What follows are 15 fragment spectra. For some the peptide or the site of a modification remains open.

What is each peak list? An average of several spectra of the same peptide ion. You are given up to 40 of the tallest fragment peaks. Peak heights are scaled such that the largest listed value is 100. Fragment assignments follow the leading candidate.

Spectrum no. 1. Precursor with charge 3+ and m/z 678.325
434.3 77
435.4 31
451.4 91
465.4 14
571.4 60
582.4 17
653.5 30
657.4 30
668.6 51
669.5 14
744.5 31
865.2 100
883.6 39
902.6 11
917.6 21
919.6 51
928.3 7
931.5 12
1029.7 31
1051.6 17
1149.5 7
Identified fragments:
y1+ +K[iTRAQ8plex]	451.4
y3+ +SD	653.5
y5+ +DD	883.6
b1+ +[iTRAQ8plex]-E	434.3
b3+ +FY	744.5
b1+ M+1	435.4
Candidate peptides:
1. [iTRAQ8plex]-EFYGEGYDDSDK[iTRAQ8plex] (prob. 90%)

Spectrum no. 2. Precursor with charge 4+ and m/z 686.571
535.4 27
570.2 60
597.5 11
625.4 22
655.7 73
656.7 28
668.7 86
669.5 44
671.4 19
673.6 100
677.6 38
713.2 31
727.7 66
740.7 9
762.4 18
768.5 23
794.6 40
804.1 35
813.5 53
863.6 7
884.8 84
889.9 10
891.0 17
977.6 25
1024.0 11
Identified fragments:
y15++	884.8
b2+ +[iTRAQ8plex]-MV	535.4
b4+ +YD	813.5
b10++	713.2
Candidate peptides:
1. [iTRAQ8plex]-MVYDYYASGAEDQWTLQENR (prob. 60%)

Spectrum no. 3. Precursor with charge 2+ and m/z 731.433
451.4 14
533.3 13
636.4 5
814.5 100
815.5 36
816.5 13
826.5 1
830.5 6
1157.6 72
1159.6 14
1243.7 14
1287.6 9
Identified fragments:
y7+	814.5
b2+ +[iTRAQ8plex]-EV	533.3
b9+	1287.6
b5-H2O+	830.5
y7+ M+1	815.5
Candidate peptides:
1. [iTRAQ8plex]-EVDSILQVVR (prob. 90%)

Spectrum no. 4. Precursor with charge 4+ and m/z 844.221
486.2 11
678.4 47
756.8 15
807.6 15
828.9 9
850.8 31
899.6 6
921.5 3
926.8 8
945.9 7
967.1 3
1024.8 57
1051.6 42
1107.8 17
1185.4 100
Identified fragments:
y4+	678.4
y5+ +E	807.6
y19+++	756.8
y20++ +T	1185.4
Candidate peptides:
1. [iTRAQ8plex]-NEWGLTTYPLVPGHEIVGVVTEVGAK[iTRAQ8plex] (prob. 60%)

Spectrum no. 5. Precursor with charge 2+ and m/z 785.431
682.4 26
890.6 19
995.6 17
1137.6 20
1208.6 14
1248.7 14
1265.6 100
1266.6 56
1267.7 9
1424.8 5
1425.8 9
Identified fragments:
y11+	1208.6
b10+	1248.7
Candidate peptides:
1. [iTRAQ8plex]-GTIVVDNSSAFR (prob. 60%)

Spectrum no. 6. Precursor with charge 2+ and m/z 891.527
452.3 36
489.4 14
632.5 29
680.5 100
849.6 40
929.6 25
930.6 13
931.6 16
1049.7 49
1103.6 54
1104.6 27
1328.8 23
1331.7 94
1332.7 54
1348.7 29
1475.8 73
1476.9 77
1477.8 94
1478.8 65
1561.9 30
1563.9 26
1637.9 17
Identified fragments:
y5+	849.6
y7+ +SI	1049.7
b2+ +[iTRAQ8plex]-AL	489.4
b8+	1103.6
b10+ +LD	1331.7
b8+ M+1	1104.6
b10+ M+1	1332.7
Candidate peptides:
1. [iTRAQ8plex]-ALEDSIAVLDK[iTRAQ8plex] (prob. 99%)

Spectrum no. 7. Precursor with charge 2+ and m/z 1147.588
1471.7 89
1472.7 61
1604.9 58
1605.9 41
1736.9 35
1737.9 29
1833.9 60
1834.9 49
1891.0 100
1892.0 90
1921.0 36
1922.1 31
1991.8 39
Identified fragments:
y15+	1471.7
y18+ +PPA	1736.9
y19+ +P	1833.9
y20+ +G	1891.0
b15+	1604.9
b18+ +NSD	1921.0
y15+ M+1	1472.7
b15+ M+1	1605.9
y18+ M+1	1737.9
y19+ M+1	1834.9
y20+ M+1	1892.0
b18+ M+1	1922.1
Candidate peptides:
1. [iTRAQ8plex]-VGPPPAPSGGLPGTDNSDQAR (prob. 90%)

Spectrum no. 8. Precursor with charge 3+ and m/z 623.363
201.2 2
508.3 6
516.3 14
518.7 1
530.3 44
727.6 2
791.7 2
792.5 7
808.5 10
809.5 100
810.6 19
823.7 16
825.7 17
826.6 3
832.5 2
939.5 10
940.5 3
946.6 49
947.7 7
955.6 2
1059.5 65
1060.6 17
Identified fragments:
y4+	809.5
b5+	832.5
b7+ +GG	946.6
b8+ +I	1059.5
b8++	530.3
y4-H2O+	791.7
y4-NH3+	792.5
y4+ M+1	810.6
b7+ M+1	947.7
b8+ M+1	1060.6
Candidate peptides:
1. [iTRAQ8plex]-DAILDGGIPFNK[iTRAQ8plex] (prob. 90%)

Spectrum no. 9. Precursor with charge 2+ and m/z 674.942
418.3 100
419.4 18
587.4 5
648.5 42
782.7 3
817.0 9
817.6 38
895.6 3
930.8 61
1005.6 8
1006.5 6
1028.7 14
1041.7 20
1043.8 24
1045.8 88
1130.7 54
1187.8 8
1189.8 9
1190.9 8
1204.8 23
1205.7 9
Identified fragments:
y5+	817.6
b1+ +[iTRAQ8plex]-I	418.3
b5-NH3+	782.7
b1+ M+1	419.4
Candidate peptides:
1. [iTRAQ8plex]-INGLPVK[iTRAQ8plex] (prob. 90%)

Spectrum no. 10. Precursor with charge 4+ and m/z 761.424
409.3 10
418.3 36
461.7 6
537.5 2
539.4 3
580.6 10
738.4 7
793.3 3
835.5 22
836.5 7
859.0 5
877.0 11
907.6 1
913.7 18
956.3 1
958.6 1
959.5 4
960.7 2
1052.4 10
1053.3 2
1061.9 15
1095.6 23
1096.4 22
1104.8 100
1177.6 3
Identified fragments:
y4+	738.4
y5+ +P	835.5
y6++ +S	461.7
y9+ +PSA	1177.6
b1+ +[iTRAQ8plex]-I	418.3
b13++	877.0
b18++	1104.8
b6-NH3+	959.5
b18-H2O++	1095.6
y5+ M+1	836.5
b6-NH3+ M+1	960.7
Candidate peptides:
1. [iTRAQ8plex]-IC[Carbamidomethyl]DGILNVLEAHLIPSASPAESK[iTRAQ8plex] (prob. 90%)

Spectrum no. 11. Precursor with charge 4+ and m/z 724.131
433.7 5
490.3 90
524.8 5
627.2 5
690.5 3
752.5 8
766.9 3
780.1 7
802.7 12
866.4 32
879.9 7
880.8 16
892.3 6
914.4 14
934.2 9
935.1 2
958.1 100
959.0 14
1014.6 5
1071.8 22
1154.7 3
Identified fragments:
y13++	914.4
y14++ +S	958.1
y15++ +I	1014.6
y16++ +N	1071.8
b4+	752.5
b5+ +N	866.4
b11++	780.1
a2+	490.3
Candidate peptides:
1. [iTRAQ8plex]-VNYANISTNNYALDEVEEVK[iTRAQ8plex] (prob. 60%)

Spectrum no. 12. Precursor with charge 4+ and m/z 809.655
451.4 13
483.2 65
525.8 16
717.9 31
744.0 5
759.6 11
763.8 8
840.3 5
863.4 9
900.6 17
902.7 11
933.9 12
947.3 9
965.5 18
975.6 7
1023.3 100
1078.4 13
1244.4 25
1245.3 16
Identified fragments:
y18++	1023.3
y22++	1244.4
b6+	965.5
b6++	483.2
b7+ +I	1078.4
b10++ +INE	717.9
b15++	975.6
b6-H2O+	947.3
Candidate peptides:
1. [iTRAQ8plex]-GHSYSEIINESVIESVDSLNPFMHAR (prob. 60%)

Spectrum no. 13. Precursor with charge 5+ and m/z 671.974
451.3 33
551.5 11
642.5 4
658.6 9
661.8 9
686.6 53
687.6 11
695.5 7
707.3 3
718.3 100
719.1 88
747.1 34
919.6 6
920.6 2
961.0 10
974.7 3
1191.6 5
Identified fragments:
y1+ +K[iTRAQ8plex]	451.3
y15++	961.0
b4+	695.5
b11++	661.8
b12++ +L	718.3
b13++ +G	747.1
b7-NH3+	919.6
b10-H2O+	1191.6
b7-NH3+ M+1	920.6
Candidate peptides:
1. [iTRAQ8plex]-GVSFAVADASILGAPVESM[Oxidation]TLNQQVVK[iTRAQ8plex] (prob. 60%)

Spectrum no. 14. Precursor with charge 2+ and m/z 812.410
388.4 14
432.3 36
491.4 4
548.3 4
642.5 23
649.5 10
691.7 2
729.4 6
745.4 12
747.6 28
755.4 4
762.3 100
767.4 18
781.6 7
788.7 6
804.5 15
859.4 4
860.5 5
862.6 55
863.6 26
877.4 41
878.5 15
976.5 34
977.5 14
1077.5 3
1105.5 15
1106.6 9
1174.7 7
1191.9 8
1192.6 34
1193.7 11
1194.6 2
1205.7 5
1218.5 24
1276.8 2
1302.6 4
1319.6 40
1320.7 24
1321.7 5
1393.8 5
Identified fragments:
y4+	432.3
y7+ +NTD	762.3
y8+ +N[Deamidated]	877.4
y9+ +V	976.5
y10+ +E	1105.5
y11+ +I	1218.5
b4+	747.6
b5+ +N[Deamidated]	862.6
b7+ +NT	1077.5
b8+ +D	1192.6
y7-NH3+	745.4
y8-H2O+	859.4
y8-NH3+	860.5
b4-H2O+	729.4
b8-H2O+	1174.7
a2+	491.4
b5+ M+1	863.6
y8+ M+1	878.5
y9+ M+1	977.5
y10+ M+1	1106.6
b8+ M+1	1193.7
Candidate peptides:
1. [iTRAQ8plex]-TIEVN[Deamidated]NTDAEGR (prob. 99%)

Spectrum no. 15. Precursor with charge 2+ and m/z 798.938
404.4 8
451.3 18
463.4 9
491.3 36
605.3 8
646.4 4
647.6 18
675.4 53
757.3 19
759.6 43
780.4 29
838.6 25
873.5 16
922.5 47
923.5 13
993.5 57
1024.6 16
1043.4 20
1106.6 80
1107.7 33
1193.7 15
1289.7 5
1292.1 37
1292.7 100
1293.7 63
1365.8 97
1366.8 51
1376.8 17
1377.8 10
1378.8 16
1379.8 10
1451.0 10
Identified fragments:
y7+	759.6
y8+ +Y	922.5
y9+ +A	993.5
y10+ +L	1106.6
b1+ +[iTRAQ8plex]-W	491.3
b3+ +LA	675.4
b4+ +Y	838.6
b6+ +GE	1024.6
b9+ +IIN[Deamidated]	1365.8
a1+	463.4
a3+	647.6
y8+ M+1	923.5
y10+ M+1	1107.7
b9+ M+1	1366.8
Candidate peptides:
1. [iTRAQ8plex]-WLAYGEIIN[Deamidated]GR (prob. 99%)

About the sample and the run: The analysed material came from Arabidopsis thaliana. Fragmentation mode: CID. Expect fragment mass errors of up to 0.5 m/z.